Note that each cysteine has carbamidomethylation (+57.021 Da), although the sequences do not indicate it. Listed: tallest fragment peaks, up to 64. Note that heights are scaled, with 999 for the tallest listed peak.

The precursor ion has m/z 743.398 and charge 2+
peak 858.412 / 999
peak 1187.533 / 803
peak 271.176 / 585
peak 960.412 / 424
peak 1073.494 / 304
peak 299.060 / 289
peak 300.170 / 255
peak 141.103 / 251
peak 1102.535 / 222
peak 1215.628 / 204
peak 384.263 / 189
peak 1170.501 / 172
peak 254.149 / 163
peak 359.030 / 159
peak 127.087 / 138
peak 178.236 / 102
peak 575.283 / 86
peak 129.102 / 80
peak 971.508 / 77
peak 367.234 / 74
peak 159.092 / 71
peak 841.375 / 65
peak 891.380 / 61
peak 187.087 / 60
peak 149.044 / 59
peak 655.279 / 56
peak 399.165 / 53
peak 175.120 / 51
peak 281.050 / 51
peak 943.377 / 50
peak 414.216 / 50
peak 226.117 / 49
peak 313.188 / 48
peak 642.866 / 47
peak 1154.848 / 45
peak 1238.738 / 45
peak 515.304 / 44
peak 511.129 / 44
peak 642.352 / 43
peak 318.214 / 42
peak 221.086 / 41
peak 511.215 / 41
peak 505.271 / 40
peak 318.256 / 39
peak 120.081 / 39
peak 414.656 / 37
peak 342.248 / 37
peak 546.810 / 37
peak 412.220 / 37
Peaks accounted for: 129.102 -> y1-H2O+ | 159.092 -> imm W | 254.149 -> b2-NH3+ | 271.176 -> b2+ | 367.234 -> b3-NH3+ | 384.263 -> b3+ | 399.165 -> internal-PWD | 505.271 -> b8-NH3++ | 515.304 -> b4+ | 575.283 -> y5+ | 841.375 -> y7-NH3+ | 858.412 -> y7+ | 971.508 -> y8+ | 1102.535 -> y9+ | 1215.628 -> y10+
Match: (carb)-VKIMLPWDQQGK
Assignment confidence: 0.35
Could also be: none
Measured neutral mass: 1484.781 Da

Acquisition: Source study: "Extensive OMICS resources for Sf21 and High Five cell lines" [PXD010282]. The study's record names Spodoptera frugiperda and Trichoplusia ni. Proteins were digested with trypsin. The peak lists were processed by MaxQuant, which moves fragments of known charge to their 1+ m/z.